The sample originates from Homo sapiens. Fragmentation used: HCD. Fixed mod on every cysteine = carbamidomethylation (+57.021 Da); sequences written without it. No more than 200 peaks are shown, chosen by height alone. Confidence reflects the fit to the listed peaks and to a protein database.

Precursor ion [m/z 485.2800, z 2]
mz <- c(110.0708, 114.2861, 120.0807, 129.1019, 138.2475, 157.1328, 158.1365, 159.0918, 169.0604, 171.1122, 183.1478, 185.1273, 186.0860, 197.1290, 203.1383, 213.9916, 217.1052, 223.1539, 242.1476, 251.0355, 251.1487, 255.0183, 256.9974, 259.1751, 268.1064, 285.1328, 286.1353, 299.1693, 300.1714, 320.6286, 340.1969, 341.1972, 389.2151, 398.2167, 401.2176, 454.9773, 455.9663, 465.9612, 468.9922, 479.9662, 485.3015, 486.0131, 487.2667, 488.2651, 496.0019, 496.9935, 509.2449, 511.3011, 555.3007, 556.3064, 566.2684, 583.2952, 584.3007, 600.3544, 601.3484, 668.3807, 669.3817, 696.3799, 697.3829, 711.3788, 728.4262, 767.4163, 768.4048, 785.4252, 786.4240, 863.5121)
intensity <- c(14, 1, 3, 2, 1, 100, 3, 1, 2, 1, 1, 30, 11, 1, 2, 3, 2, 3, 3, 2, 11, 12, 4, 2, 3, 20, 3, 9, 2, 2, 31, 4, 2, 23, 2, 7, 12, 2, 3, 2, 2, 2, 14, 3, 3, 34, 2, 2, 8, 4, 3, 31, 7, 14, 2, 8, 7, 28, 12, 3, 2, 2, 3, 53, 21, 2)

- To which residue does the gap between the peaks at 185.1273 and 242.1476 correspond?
  Between the peaks lies a gap of 57.0203, matching glycine (G), for which the residue mass is 57.0215.

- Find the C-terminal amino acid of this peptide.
  A, that is, alanine.

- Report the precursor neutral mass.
  968.545 Da = 2 × (m/z − 1.00728).

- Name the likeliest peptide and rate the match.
  ALGQLFHIA [very high, 99%]

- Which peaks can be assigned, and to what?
  110.0708 is imm(H), 120.0807 is imm(F), 157.1328 is a2, 158.1365 is a2 13C, 171.1122 is internal-LG, 185.1273 is b2, 186.0860 is internal-GQ, 203.1383 is y2, 223.1539 is internal-HI-CO, 242.1476 is b3, 251.1487 is internal-HI, 285.1328 is internal-FH, 286.1353 is internal-FH 13C, 299.1693 is internal-LGQ, 300.1714 is internal-LGQ 13C, 340.1969 is y3, 341.1972 is y3 13C, 389.2151 is internal-QLF, 398.2167 is internal-LFH, 487.2667 is y4, 511.3011 is internal-LFHI, 600.3544 is y5, 711.3788 is y6-NH3, 767.4163 is b7, 768.4048 is y7-NH3, 785.4252 is y7, 786.4240 is y7 13C

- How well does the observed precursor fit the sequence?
  Since the calculated m/z is 485.2795, the error works out to +1.1 ppm.